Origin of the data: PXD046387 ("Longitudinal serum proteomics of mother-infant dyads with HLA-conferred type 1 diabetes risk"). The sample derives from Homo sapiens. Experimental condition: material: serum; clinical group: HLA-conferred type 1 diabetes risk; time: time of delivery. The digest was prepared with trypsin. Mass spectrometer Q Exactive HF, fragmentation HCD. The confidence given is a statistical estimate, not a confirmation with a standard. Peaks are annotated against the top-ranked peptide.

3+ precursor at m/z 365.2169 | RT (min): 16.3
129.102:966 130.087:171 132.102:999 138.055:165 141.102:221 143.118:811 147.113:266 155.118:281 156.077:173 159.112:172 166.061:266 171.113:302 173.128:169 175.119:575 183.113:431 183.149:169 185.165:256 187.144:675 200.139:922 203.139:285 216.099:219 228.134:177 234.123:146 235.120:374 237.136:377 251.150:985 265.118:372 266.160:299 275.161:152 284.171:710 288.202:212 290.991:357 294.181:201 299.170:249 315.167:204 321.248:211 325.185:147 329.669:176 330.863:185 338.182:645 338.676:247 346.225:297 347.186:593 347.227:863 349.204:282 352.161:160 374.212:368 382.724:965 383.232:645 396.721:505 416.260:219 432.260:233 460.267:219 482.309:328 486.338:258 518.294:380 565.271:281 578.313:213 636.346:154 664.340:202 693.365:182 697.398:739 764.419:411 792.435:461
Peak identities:
  132.102 y1+
  203.139 y2+
  275.161 b5++
  338.182 b7-H2O++
  338.676 b7-NH3++
  347.186 b7++
  396.721 b8++
  636.346 b6+
  693.365 b7+
  792.435 b8+
Peptide: KVSPHSGVVAL (confidence 99%)
Chemical formula: C49H84N14O14; Monoisotopic mass: 1092.6291 Da; Error: -0.2 ppm; Matched intensity: 18%; Bonds covered: 6 of 10; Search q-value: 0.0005; Species: Homo sapiens; Cleavage: one end was not made by the enzyme